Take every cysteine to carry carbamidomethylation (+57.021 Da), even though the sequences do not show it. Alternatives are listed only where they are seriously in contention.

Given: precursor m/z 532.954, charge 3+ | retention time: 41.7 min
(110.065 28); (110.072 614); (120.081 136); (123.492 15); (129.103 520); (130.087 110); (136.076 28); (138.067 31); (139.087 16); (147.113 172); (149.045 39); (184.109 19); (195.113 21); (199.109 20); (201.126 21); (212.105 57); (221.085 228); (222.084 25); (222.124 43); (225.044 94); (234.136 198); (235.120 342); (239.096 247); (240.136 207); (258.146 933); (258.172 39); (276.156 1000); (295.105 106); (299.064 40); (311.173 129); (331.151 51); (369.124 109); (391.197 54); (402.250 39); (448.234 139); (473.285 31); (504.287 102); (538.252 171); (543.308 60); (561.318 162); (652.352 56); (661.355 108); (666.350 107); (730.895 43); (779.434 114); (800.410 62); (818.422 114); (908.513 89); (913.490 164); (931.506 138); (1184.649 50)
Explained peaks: 110.072 (imm. H), 120.081 (imm. F), 129.103 (y(1)-H2O), 130.087 (y(1)-NH3), 147.113 (y(1)), 184.109 (int PN-CO), 212.105 (int PN), 235.120 (b(2)), 258.146 (y(2)-H2O), 276.156 (y(2)), 311.173 (int PNV), 331.151 (b(3)-H2O), 448.234 (b(4)), 504.287 (int LKFD), 538.252 (y(4)), 543.308 (b(5)-H2O), 561.318 (b(5)), 652.352 (b(11)-H2O^2), 661.355 (b(11)^2), 666.350 (y(5)), 779.434 (y(6)), 800.410 (b(7)-H2O), 818.422 (b(7)), 913.490 (b(8)-H2O), 931.506 (b(8))
Sequences that fit:
1. HPNVIQELKFDEK: 0.99
Chemical formula: C72H113N19O22; From protein: Metal transporter CNNM1 (CNNM1, Q9NRU3); Taxon: Homo sapiens; Order taken from the database: H1-P2, N3-V4, Q6-E7, F10-D11

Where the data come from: The biological source of the sample is Homo sapiens. The digesting enzyme was trypsin. Peptide fragmentation: HCD.